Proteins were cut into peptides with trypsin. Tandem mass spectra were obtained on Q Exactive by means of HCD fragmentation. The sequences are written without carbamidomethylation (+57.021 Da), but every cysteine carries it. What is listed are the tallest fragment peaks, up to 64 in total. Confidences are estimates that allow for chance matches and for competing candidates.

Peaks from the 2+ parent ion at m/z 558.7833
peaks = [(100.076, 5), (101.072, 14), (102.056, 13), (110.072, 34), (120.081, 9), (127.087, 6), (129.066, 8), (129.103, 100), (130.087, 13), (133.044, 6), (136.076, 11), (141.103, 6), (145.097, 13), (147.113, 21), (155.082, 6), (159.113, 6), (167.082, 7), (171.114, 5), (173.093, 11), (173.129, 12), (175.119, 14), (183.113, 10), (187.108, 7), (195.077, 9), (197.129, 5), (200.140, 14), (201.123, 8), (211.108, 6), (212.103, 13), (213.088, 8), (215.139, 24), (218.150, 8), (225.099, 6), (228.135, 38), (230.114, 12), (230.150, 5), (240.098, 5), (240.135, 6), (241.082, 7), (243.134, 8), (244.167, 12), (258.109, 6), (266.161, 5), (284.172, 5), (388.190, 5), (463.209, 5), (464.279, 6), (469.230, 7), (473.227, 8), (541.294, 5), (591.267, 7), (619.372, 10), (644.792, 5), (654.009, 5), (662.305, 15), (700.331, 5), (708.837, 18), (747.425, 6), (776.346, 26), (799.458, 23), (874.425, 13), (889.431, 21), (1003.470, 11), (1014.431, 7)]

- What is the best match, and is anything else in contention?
  ININAQCQR
Conf.: almost certain, 99%

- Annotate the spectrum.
  * 101.072 = immonium Q
* 133.044 = immonium C(cam)
* 175.119 = y1
* 200.140 = a2
* 211.108 = b2-NH3
* 228.135 = b2
* 463.209 = y3
* 591.267 = y4
* 662.305 = y5
* 776.346 = y6
* 889.431 = y7
* 1003.470 = y8

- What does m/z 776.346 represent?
  m/z 776.346 = y6; the last 6 residues (NAQCQR), charge 1+.